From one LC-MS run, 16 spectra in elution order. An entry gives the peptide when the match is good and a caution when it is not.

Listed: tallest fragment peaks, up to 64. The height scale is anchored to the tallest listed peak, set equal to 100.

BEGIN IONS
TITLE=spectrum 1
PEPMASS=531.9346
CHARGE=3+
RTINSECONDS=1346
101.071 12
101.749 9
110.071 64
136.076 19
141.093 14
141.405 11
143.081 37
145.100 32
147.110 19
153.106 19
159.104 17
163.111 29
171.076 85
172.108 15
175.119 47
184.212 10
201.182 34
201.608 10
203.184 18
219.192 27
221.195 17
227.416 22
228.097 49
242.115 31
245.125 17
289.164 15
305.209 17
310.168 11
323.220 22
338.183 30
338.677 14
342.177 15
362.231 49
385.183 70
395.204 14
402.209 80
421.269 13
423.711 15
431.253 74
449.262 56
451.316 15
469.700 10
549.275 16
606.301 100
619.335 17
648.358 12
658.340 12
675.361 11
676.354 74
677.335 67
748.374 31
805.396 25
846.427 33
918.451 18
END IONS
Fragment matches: 143.081 int(AA) | 171.076 int(P(+15.99)G) | 175.119 y1 | 201.608 y4^2 | 228.097 int(P(+15.99)GG) | 242.115 int(P(+15.99)GA) | 289.164 y3 | 362.231 b1 | 385.183 y4-NH3 | 402.209 y4 | 421.269 a2 | 431.253 b2-H2O | 449.262 b2 | 549.275 y5 | 606.301 y6 | 619.335 b4 | 648.358 a5 | 658.340 b5-H2O | 676.354 b5 | 677.335 y7 | 748.374 y8 | 805.396 y9 | 846.427 b7 | 918.451 y10
Assignment: (+304.21)-GSP(+15.99)GGP(+15.99)GAAGFP(+15.99)GGR
Confidence: 0.75
Alternative assignments: none close
Observed mass: 1592.782 Da

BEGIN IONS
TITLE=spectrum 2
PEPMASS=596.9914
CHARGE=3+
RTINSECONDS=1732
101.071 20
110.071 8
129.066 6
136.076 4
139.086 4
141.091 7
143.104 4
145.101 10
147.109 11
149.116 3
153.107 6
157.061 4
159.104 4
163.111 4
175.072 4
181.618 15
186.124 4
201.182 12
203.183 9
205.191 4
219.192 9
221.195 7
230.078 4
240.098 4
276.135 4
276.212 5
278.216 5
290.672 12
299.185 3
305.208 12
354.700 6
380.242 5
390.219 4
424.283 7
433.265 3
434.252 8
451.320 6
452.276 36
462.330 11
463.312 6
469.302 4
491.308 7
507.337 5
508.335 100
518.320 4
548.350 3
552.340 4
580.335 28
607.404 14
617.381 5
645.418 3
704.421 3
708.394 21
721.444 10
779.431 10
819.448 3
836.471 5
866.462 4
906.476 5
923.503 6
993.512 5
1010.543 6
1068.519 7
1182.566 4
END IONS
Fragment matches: no ion series assigned
Assignment: no peptide assigned
Observed mass: 1787.952 Da

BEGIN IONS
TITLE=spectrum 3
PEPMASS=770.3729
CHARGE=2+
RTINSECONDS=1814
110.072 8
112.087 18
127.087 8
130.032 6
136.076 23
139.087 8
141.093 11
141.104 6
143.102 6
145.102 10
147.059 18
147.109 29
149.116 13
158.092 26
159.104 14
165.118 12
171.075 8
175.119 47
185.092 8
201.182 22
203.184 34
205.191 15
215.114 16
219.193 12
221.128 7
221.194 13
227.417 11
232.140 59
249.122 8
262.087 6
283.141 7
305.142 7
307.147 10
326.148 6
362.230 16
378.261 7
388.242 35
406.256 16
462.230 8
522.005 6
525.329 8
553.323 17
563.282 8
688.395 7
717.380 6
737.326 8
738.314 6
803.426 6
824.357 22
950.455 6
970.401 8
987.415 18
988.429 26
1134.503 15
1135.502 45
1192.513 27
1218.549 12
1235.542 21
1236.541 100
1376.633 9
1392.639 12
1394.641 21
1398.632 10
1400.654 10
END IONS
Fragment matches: 112.087 imm. R-NH3 | 136.076 imm. Y | 158.092 y1-NH3 | 175.119 y1 | 215.114 y2-NH3 | 232.140 y2 | 378.261 a1 | 406.256 b1 | 462.230 y4 | 525.329 a2 | 553.323 b2 | 563.282 y5 | 688.395 a3 | 737.326 y6 | 803.426 b4 | 824.357 y7 | 970.401 y8-NH3 | 987.415 y8 | 1134.503 y9
Assignment: (+304.21)-TFYSC(+71.04)TTEGR
Confidence: 0.90
Alternative assignments: none close
Molecular formula: C59[13C]7H102N17[15N]O22S | Theoretical neutral mass: 1538.7342 Da | Error: -1.9 ppm | Source protein: Fibronectin (FN1, A0A8C2PDG4) | Location: 417-426 | Observed mass: 1538.731 Da | Order not fixed by the main ion series: T7-E8

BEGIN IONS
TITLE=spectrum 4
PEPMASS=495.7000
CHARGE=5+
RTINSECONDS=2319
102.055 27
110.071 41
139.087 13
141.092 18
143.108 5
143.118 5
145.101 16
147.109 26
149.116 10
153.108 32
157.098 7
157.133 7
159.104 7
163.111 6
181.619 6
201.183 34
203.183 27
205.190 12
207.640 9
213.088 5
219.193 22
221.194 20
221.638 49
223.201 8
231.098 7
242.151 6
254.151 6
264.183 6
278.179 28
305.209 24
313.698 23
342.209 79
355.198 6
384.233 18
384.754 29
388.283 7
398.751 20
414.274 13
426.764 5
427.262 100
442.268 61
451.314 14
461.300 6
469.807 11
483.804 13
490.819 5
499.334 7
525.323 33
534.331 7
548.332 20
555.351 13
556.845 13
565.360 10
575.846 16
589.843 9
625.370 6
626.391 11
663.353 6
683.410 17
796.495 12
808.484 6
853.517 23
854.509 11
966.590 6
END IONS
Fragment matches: 102.055 imm. E | 110.071 imm. H | 213.088 int(T(-18.01)E) | 221.638 b1^2 | 242.151 int(LAG) | 254.151 int(GLT(-18.01)) | 278.179 b2^2 | 305.209 tag ion | 313.698 b3^2 | 342.209 b4^2 | 398.751 b5^2 | 414.274 a1 | 427.262 b6^2 | 442.268 b1 | 451.314 y1 | 483.804 b7^2 | 490.819 y3-NH3^2 | 499.334 y3^2 | 525.323 b8^2 | 548.332 y2-NH3 | 555.351 b2 | 556.845 y4^2 | 565.360 y2 | 589.843 b9^2 | 626.391 b3 | 683.410 b4 | 796.495 b5 | 853.517 b6 | 966.590 b7
Assignment: (+304.21)-HLAGLGLT(-18.01)EAIDK(+304.21)NK(+304.21)
Confidence: 0.80
Alternative assignments: (+304.21)-HLAGLGLTE(-18.01)AIDK(+304.21)NK(+304.21), probability 0.10
The doubt is over which residue is modified.
Observed mass: 2473.464 Da

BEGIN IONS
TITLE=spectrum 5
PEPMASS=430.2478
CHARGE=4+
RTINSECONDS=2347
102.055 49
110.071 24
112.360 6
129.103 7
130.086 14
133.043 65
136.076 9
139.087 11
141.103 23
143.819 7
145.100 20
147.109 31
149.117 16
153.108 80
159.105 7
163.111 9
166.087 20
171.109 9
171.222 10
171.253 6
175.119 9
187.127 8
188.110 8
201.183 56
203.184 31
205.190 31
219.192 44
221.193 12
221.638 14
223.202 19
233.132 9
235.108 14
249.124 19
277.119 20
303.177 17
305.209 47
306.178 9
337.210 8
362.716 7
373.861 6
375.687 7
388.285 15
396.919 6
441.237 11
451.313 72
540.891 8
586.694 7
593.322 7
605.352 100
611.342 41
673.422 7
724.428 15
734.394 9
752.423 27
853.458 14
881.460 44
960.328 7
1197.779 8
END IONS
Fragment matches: 102.055 imm. E | 133.043 imm. C(cam) | 303.177 b3^2 | 305.209 tag ion | 306.178 y2^2 | 362.716 y3^2 | 441.237 b5^2 | 451.313 y1 | 605.352 b3 | 611.342 y2 | 724.428 y3 | 734.394 b4-H2O | 752.423 b4 | 881.460 b5
Assignment: K(+304.21)GDFELLC(+57.02)K(+304.21)
Confidence: 0.75
Alternative assignments: (+304.21)-KGDFELLC(+57.02)K(+304.21), probability 0.10
The doubt is over which residue is modified.
Observed mass: 1716.962 Da

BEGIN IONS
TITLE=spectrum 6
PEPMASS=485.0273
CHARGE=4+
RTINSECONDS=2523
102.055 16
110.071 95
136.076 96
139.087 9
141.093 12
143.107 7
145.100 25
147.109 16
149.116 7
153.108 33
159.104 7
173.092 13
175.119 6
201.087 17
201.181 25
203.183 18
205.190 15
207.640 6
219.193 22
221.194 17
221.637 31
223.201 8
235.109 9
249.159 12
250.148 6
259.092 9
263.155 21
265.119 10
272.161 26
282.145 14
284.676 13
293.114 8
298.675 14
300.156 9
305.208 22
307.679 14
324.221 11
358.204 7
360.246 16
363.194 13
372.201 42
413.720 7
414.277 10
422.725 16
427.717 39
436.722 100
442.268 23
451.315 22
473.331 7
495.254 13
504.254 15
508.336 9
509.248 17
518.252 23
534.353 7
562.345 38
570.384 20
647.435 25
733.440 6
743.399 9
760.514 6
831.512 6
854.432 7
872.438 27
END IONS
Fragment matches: 102.055 imm. E | 110.071 imm. H | 136.076 imm. Y | 173.092 int(TA) | 201.087 int(AE) | 221.637 b1^2 | 259.092 int(EE) | 263.155 b2-H2O^2 | 272.161 b2^2 | 298.675 b3-H2O^2 | 305.208 tag ion | 307.679 b3^2 | 324.221 y3^2 | 363.194 b4-H2O^2 | 372.201 b4^2 | 414.277 a1 | 427.717 b5-H2O^2 | 436.722 b5^2 | 442.268 b1 | 451.315 y1 | 509.248 b6-H2O^2 | 518.252 b6^2 | 534.353 y2 | 647.435 y3 | 743.399 b4 | 760.514 y4 | 854.432 b5-H2O | 872.438 b5
Assignment: (+304.21)-HTAEEYAALLT(-18.01)K(+304.21)
Confidence: 0.90
Alternative assignments: none close
Molecular formula: C74[13C]14H141N21[15N]2O25 | Theoretical neutral mass: 1936.0879 Da | Error: -4.0 ppm | Source protein: NmrA-like family domain-containing protein 1 (NMRAL1, A0A8C2RGH6) | Location: 412-423 | Observed mass: 1936.080 Da | Order not fixed by the main ion series: none

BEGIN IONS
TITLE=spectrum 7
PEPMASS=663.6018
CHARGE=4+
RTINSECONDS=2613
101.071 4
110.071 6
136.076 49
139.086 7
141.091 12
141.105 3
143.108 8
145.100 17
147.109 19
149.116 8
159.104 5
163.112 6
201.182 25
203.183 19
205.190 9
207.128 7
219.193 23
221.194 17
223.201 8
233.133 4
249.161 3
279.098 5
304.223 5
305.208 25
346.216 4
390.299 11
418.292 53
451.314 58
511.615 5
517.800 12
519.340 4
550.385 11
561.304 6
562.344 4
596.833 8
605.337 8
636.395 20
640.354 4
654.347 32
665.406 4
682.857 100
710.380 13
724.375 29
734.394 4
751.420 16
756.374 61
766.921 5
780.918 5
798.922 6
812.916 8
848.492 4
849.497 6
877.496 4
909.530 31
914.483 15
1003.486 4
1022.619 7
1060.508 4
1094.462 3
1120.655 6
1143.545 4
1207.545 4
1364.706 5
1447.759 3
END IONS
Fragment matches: 101.071 imm. Q | 136.076 imm. Y | 279.098 int(YN(+0.98)) | 390.299 a1 | 418.292 b1 | 451.314 y1 | 517.800 b6^2 | 519.340 b2 | 562.344 y2-NH3 | 596.833 b8^2 | 636.395 y3 | 654.347 b9^2 | 682.857 b10^2 | 734.394 y4-NH3 | 751.420 y4 | 756.374 b11^2 | 812.916 b12^2 | 914.483 y5 | 1364.706 b10
Assignment: (+304.21)-ITFRPDSADGM(+15.99)LLYN(+0.98)GQK(+304.21)
Confidence: 0.90
Alternative assignments: none close
Molecular formula: C103[13C]14H187N29[15N]2O36S | Theoretical neutral mass: 2650.3886 Da | Error: -4.0 ppm | Observed mass: 2650.378 Da | Order not fixed by the main ion series: F3-D6, S7-A8, G16-Q17

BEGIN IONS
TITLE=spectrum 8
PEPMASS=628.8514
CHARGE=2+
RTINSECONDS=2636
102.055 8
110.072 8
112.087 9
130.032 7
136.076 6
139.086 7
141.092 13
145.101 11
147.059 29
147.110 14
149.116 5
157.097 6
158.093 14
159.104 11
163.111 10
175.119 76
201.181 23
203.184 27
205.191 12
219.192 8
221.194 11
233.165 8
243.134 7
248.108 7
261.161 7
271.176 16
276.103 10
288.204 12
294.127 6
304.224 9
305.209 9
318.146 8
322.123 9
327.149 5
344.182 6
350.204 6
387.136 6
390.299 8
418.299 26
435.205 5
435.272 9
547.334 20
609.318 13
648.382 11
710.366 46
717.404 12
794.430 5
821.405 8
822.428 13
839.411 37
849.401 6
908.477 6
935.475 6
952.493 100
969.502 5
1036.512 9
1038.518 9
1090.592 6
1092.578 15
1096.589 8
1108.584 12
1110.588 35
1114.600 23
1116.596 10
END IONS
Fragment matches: 102.055 imm. E | 112.087 imm. R-NH3 | 158.093 y1-NH3 | 175.119 y1 | 271.176 y2-NH3 | 288.204 y2 | 390.299 a1 | 418.299 b1 | 435.205 int(C(+71.04)FL) | 435.272 y3 | 547.334 b2 | 609.318 y4 | 648.382 b3 | 710.366 y5 | 821.405 y6-H2O | 822.428 b4 | 839.411 y6 | 969.502 b5
Assignment: (+304.21)-LETC(+71.04)FLR
Confidence: 0.90
Alternative assignments: none close
Molecular formula: C49[13C]7H93N14[15N]O15S | Theoretical neutral mass: 1255.6901 Da | Error: -1.5 ppm | Observed mass: 1255.688 Da | Order not fixed by the main ion series: none

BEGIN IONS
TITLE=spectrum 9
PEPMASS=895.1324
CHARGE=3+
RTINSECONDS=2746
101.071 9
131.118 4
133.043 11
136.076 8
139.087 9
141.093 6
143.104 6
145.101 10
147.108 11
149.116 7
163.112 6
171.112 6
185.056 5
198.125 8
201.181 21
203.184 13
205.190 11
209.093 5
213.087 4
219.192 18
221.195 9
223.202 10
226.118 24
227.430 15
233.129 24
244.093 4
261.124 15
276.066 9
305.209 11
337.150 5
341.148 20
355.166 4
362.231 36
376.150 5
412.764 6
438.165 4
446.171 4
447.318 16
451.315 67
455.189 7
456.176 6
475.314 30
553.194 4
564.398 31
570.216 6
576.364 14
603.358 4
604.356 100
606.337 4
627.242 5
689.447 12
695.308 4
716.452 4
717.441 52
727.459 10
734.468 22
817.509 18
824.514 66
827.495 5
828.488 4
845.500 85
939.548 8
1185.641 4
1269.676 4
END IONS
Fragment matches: 101.071 imm. Q | 133.043 imm. C(cam) | 136.076 imm. Y | 171.112 int(GL) | 198.125 int(QP-CO) | 213.087 int(DP) | 226.118 int(QP) | 233.129 int(PY-CO) | 244.093 int(QD) | 261.124 int(PY) | 305.209 tag ion | 362.231 b1 | 376.150 int(DPY) | 412.764 y4^2 | 446.171 int(N(+0.98)GLC(+57.02)) | 447.318 a2 | 451.315 y1 | 455.189 int(PQDN) | 475.314 b2 | 564.398 y2 | 570.216 int(PQDNN(+0.98)) | 576.364 a3 | 604.356 b3 | 689.447 a4 | 717.441 b4 | 727.459 y3 | 817.509 a5 | 824.514 y4 | 827.495 b5-H2O | 828.488 b5-NH3 | 845.500 b5 | 939.548 y5 | 1185.641 b8 | 1269.676 y8
Assignment: (+304.21)-GLELQPQDNN(+0.98)GLC(+57.02)DPYIK(+304.21)
Confidence: 0.75
Alternative assignments: (+304.21)-GLELQPQDN(+0.98)NGLC(+57.02)DPYIK(+304.21), probability 0.10; (+304.21)-GLELQPQDNNGLC(+57.02)DPYIK(+304.21) as its M+1 isotope, probability 0.05
The 1 Da shift has two readings: isotope or deamidation.
Observed mass: 2682.375 Da

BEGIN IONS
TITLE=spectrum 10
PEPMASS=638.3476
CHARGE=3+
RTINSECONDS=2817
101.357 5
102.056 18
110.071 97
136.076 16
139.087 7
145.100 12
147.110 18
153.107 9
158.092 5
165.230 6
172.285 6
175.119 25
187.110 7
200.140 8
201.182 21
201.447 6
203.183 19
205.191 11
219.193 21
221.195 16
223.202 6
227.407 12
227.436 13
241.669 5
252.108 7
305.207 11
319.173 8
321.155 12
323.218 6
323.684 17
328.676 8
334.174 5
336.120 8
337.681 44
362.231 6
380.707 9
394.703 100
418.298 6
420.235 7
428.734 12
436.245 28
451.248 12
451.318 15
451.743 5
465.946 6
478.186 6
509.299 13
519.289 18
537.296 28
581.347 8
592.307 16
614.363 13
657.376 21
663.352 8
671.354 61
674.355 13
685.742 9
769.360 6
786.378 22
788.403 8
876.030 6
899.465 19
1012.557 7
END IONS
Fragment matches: 110.071 imm. H | 136.076 imm. Y | 158.092 y1-NH3 | 175.119 y1 | 252.108 int(HN) | 321.155 y2-NH3 | 328.676 b3-H2O^2 | 334.174 int(YGL) | 336.120 int(N(+0.98)YG) | 337.681 b3^2 | 394.703 b4^2 | 436.245 b1 | 451.248 b5^2 | 509.299 a2 | 519.289 b2-H2O | 537.296 b2 | 671.354 y5 | 674.355 b3 | 769.360 y6-NH3 | 786.378 y6 | 788.403 b4 | 899.465 y7 | 1012.557 y8
Assignment: (+304.21)-MTHNLLLN(+0.98)YGLYR
Confidence: 0.99
Alternative assignments: none close
Molecular formula: C80[13C]7H137N22[15N]O23S | Theoretical neutral mass: 1912.0184 Da | Error: +1.4 ppm | Observed mass: 1912.021 Da | Order not fixed by the main ion series: Y9-Y12

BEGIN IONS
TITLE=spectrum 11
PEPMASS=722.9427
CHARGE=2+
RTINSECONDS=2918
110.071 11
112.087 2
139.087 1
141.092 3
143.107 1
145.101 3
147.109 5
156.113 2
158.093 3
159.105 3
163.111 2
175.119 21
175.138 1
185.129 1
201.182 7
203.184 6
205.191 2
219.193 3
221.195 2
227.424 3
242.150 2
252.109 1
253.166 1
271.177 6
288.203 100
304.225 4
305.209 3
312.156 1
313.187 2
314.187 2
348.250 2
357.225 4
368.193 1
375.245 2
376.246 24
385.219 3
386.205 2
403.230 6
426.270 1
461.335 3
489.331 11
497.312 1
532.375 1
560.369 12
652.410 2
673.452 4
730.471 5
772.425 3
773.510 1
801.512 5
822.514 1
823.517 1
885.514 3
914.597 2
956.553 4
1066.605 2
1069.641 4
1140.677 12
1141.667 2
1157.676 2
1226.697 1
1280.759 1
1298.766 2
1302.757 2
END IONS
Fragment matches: 112.087 imm. R-NH3 | 158.093 y1-NH3 | 175.119 y1 | 185.129 int(LA) | 242.150 int(LQ) | 271.177 y2-NH3 | 288.203 y2 | 313.187 int(ALQ) | 348.250 a1 | 376.246 b1 | 385.219 y3-H2O | 386.205 y3-NH3 | 403.230 y3 | 461.335 a2 | 489.331 b2 | 532.375 a3 | 560.369 b3 | 673.452 b4 | 730.471 b5 | 772.425 y7 | 801.512 b6 | 885.514 y8 | 914.597 b7 | 956.553 y9 | 1069.641 y10 | 1157.676 b9
Assignment: (+304.21)-ALALGALQN(+0.98)IR
Confidence: 0.99
Alternative assignments: none close
Molecular formula: C57[13C]7H113N18[15N]O18 | Theoretical neutral mass: 1443.8716 Da | Error: -0.5 ppm | Observed mass: 1443.871 Da | Order not fixed by the main ion series: none

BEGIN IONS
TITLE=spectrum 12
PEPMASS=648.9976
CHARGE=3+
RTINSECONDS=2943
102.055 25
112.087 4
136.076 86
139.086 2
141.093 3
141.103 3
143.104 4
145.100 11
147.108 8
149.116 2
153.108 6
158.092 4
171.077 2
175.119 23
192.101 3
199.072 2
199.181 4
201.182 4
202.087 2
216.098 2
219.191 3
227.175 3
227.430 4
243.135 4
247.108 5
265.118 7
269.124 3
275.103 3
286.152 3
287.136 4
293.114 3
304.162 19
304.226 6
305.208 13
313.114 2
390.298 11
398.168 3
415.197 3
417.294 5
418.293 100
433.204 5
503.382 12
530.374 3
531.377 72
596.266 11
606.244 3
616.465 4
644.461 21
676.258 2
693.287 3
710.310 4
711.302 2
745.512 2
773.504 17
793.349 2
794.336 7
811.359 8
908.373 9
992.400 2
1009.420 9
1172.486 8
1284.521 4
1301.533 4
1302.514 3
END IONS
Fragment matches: 102.055 imm. E | 112.087 imm. R-NH3 | 136.076 imm. Y | 158.092 y1-NH3 | 171.077 int(TD(-18.01)-CO) | 175.119 y1 | 199.072 int(TD(-18.01)) | 199.181 int(LL-CO) | 216.098 int(TN) | 227.175 int(LL) | 243.135 int(LE) | 247.108 int(YT-H2O) | 265.118 int(YT) | 275.103 int(EY-H2O) | 286.152 y2-H2O | 287.136 y2-NH3 | 293.114 int(EY) | 304.162 y2 | 313.114 int(D(-18.01)TN) | 390.298 a1 | 415.197 y3-H2O | 418.293 b1 | 433.204 y3 | 503.382 a2 | 531.377 b2 | 596.266 y4 | 616.465 a3 | 644.461 b3 | 693.287 y5-NH3 | 710.310 y5 | 745.512 a4 | 773.504 b4 | 793.349 y6-H2O | 794.336 y6-NH3 | 811.359 y6 | 908.373 y7 | 992.400 y8-NH3 | 1009.420 y8 | 1172.486 y9 | 1301.533 y10
Assignment: (+304.21)-LLLEYTD(-18.01)TNYEER
Confidence: 0.60
Alternative assignments: (+304.21)-LLLEYT(-18.01)DTNYEER, probability 0.25
The doubt is over which residue is modified.
Observed mass: 1943.971 Da

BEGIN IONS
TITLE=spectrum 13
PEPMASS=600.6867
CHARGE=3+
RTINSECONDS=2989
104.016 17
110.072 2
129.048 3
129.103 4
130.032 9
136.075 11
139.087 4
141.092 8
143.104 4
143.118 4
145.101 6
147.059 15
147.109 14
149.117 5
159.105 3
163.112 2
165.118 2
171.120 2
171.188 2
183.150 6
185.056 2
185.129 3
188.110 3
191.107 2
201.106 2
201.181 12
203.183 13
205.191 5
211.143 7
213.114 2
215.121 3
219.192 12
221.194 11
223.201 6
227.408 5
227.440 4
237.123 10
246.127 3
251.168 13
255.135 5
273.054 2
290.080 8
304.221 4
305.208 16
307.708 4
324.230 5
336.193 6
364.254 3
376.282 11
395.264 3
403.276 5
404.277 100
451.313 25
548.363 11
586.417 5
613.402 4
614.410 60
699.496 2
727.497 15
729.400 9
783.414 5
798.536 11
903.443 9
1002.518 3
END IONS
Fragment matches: 136.075 imm. Y | 211.143 int(PL) | 305.208 tag ion | 376.282 a1 | 395.264 int(PLLA) | 404.277 b1 | 451.313 y1 | 586.417 a3 | 614.410 b3 | 699.496 a4 | 727.497 b4 | 729.400 y3 | 798.536 b5 | 903.443 y4 | 1002.518 y5
Assignment: (+304.21)-VPLLAVC(+71.04)DYK(+304.21)
Confidence: 0.90
Alternative assignments: none close
Molecular formula: C69[13C]14H138N18[15N]2O21S | Theoretical neutral mass: 1799.0477 Da | Error: -5.2 ppm | Observed mass: 1799.038 Da | Order not fixed by the main ion series: P2-L3, D8-Y9

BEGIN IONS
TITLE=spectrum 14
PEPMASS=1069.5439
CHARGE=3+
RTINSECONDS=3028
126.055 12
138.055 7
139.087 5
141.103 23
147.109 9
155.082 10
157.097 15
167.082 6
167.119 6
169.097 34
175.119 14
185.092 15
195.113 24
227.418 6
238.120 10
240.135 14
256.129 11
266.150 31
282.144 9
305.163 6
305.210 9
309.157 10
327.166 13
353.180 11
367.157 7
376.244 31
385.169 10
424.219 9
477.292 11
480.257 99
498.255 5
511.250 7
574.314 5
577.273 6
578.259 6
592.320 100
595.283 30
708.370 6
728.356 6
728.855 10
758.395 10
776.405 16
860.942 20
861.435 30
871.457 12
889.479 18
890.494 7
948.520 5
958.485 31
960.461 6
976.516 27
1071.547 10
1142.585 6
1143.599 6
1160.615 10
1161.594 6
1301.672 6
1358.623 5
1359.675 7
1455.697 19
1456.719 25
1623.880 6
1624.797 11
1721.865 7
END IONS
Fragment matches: 141.103 int(PA-CO) | 155.082 int(PG) | 157.097 int(PS-CO) | 167.082 int(PS-H2O) | 167.119 int(PP-CO) | 169.097 int(PA) | 175.119 y1 | 185.092 int(PS) | 195.113 int(PP) | 238.120 int(SPA-H2O) | 240.135 int(PAA) | 256.129 int(SPA) | 266.150 int(PPA) | 282.144 int(PSP) | 305.163 y2-NH3 | 305.210 tag ion | 327.166 int(SPAA) | 353.180 int(PSPA) | 376.244 b1 | 385.169 int(PGTE) | 424.219 int(PSPAA) | 477.292 b2 | 480.257 y4 | 498.255 int(PGTEL) | 511.250 int(PSPAAS) | 574.314 b3-H2O | 577.273 y5-H2O | 578.259 y5-NH3 | 592.320 b3 | 595.283 y5 | 708.370 y6 | 728.356 y13^2 | 728.855 y13^2 13C | 758.395 b5-H2O | 776.405 b5 | 860.942 y16^2 | 889.479 b6 | 948.520 a7 | 976.516 b7 | 1071.547 y9 | 1142.585 b9-H2O | 1160.615 b9 | 1455.697 y13
Assignment: (+304.21)-ATDPSLSPSPAASPPAPGTELSYLN(+0.98)GTFR
Confidence: 0.98
Alternative assignments: none close
Molecular formula: C135[13C]7H220N35[15N]O48 | Theoretical neutral mass: 3205.6086 Da | Error: +0.4 ppm | Source protein: C-type mannose receptor 2 (A0A8C2RHN6) | Location: 1104-1132 | Observed mass: 3205.610 Da | Order not fixed by the main ion series: P4-S5, P8-S9, P10-S13, P14-A16, P17-E20, L21-Y23, G26-F28

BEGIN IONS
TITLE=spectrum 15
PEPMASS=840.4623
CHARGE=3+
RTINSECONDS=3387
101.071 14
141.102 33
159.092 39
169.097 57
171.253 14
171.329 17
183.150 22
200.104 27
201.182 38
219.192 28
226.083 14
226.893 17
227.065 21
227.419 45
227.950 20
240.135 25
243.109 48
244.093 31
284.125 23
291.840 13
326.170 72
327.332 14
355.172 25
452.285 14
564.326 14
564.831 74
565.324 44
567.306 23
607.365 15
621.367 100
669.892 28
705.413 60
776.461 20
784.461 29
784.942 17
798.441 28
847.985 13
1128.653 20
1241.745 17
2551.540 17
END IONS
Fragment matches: 101.071 imm. Q | 159.092 imm. W | 240.135 int(PAA) | 243.109 y2-H2O | 244.093 y2-NH3 | 284.125 int(DPA) | 326.170 int(PLD) | 452.285 b1 | 564.831 b4^2 | 567.306 b2 | 621.367 b5^2 | 669.892 b6^2 | 705.413 b7^2 | 798.441 b8^2 | 847.985 b9^2 | 1128.653 b4 | 1241.745 b5
Assignment: (+304.21)-FDK(+304.21)EIPAWVPLDPAAQN
Confidence: 0.99
Alternative assignments: none close
Molecular formula: C103[13C]14H179N27[15N]2O32 | Theoretical neutral mass: 2518.3681 Da | Error: -1.2 ppm | Observed mass: 2518.365 Da | Termini: one end was not made by the enzyme | Order not fixed by the main ion series: K3-E4, P10-N17

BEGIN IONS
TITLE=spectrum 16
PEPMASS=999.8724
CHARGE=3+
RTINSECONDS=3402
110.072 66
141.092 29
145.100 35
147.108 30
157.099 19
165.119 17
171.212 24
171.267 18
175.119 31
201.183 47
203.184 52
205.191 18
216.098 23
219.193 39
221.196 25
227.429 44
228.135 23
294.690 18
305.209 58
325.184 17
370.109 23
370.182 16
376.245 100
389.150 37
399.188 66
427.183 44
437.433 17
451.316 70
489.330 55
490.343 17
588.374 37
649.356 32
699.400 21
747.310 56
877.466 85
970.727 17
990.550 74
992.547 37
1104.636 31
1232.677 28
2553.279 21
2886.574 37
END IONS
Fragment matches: 110.072 imm. H | 216.098 int(NT) | 294.690 y2^2 | 305.209 tag ion | 376.245 b1 | 451.316 y1 | 489.330 b2 | 588.374 y2 | 649.356 b3 | 699.400 y3-NH3 | 877.466 b5 | 990.550 b6 | 992.547 y5 | 1232.677 b8
Assignment: (+304.21)-ALC(+57.02)LDLLELNTTNEVFEQHK(+304.21) as its M+2 isotope
Confidence: 0.85
Alternative assignments: none close
Molecular formula: C118[13C]14H215N33[15N]2O41S | Theoretical neutral mass: 2994.5946 Da | Observed mass: 2996.595 Da (M+2 peak) | Order not fixed by the main ion series: L4-D5, L7-E8, L9-V15, F16-Q18

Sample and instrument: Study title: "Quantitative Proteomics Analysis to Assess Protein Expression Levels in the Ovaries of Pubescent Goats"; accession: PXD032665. The sample is from Capra hircus. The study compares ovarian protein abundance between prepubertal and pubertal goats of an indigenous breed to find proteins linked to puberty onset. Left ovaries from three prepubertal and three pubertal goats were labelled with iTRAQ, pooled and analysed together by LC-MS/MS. Experimental condition: strain: Anhui white goat; material: ovary; itraq mix: prepubertal and pubertal ovaries. The digestion used trypsin. Instrument | Q Exactive HF.